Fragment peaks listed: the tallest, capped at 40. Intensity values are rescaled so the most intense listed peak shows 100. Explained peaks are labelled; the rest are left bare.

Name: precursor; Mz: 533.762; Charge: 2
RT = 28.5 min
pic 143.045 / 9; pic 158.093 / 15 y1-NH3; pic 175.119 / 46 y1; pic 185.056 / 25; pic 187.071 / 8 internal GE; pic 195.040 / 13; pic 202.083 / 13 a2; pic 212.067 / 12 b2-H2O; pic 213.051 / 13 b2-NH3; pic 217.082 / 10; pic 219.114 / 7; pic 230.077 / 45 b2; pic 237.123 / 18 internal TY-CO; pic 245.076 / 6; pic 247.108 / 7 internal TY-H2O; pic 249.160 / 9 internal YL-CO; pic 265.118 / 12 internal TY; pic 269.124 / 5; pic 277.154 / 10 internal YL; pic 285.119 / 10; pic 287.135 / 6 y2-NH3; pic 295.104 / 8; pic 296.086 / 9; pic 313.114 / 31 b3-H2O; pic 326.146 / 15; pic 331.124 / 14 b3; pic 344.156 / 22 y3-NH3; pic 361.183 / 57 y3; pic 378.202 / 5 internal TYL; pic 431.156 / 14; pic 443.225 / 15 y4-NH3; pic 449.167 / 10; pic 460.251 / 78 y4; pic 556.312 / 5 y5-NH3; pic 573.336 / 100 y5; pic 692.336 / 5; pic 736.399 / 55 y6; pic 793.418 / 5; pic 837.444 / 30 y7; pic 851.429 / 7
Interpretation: DNTYLVGER 99%
PTMs: none; Formula: C45H71N13O17; Bond coverage: 6 of 8; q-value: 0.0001; Taxon: Madurella mycetomatis

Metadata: The origin of the sample is Madurella mycetomatis. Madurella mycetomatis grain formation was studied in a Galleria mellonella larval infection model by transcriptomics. The sample: strain: MM55; material: mycelia; treatment: iron limitation; time: 7 days; medium: iron-deplete yeast nitrogen base with glucose and glutamine, pH 6.5; extract: SDS lysate, FASP tryptic digest. The protease used was trypsin. The peptide ions were fragmented by HCD; the mass spectrometer was Q Exactive.